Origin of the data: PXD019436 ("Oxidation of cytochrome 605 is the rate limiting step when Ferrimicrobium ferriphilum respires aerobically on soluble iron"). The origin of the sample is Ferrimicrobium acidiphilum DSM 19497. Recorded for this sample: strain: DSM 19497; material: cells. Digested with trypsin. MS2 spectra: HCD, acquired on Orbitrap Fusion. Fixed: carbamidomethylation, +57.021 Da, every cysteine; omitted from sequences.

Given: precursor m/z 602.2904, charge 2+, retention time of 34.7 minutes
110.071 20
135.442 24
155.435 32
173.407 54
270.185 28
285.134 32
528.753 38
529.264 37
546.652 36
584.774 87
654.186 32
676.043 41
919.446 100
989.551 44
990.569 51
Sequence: FHGLMAAWDR, toss-up, 60%
Precursor neutral mass: 1202.566 Da
What each peak is: y_8 = 919.446, y_9++ = 528.753, b_2 = 285.134, immonium H = 110.071